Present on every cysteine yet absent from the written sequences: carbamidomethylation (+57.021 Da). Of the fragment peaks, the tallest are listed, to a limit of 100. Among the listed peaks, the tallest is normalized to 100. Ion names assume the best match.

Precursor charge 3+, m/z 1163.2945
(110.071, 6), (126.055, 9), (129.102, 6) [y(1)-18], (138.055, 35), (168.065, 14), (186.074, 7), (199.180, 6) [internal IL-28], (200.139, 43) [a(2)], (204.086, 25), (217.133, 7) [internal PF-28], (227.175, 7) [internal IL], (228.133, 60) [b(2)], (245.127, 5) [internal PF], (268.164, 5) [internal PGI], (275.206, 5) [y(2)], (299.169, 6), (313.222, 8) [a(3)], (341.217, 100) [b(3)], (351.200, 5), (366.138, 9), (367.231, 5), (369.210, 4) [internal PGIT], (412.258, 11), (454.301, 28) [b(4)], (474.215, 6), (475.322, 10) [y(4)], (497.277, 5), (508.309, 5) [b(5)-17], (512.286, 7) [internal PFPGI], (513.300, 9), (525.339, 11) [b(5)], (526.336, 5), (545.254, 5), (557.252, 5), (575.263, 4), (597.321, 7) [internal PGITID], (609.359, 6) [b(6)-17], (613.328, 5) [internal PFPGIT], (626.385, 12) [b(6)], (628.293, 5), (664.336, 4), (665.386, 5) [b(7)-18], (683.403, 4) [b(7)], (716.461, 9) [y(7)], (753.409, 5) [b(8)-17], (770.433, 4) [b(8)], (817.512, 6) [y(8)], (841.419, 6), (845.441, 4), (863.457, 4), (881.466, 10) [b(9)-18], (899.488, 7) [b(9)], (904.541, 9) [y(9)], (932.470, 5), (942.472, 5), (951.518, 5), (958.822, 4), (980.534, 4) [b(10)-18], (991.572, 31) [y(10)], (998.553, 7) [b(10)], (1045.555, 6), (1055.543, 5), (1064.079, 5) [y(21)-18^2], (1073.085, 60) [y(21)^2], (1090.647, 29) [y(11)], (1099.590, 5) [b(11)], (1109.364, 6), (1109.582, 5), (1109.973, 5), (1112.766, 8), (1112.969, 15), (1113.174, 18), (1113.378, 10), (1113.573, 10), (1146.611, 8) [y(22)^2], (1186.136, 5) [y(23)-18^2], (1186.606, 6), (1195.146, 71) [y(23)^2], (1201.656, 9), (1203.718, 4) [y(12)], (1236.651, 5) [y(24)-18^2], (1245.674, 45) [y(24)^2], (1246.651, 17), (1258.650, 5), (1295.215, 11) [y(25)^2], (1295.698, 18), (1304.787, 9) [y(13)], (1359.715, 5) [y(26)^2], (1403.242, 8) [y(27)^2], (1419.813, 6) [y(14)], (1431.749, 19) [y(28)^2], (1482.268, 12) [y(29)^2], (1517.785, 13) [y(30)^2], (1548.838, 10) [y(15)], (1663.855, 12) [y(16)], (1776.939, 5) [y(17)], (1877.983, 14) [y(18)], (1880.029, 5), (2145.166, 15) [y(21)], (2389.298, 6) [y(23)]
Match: NILIATGSEVTPFPGITIDEDTIVSSTGALSLKK (prob. 99%)
Elemental formula: C155H259N37O53
Calculated mass: 3486.8709 Da
Bonds covered: 26 of 33
Source protein: Dihydrolipoyl dehydrogenase, mitochondrial (DLD, P09622)
Protein positions: 178-211
Protein's organism: Homo sapiens
Precursor neutral mass: 3486.862 Da

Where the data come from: The sample was sourced from Homo sapiens. Protease for the digest: trypsin. The technique used to fragment the peptides was HCD.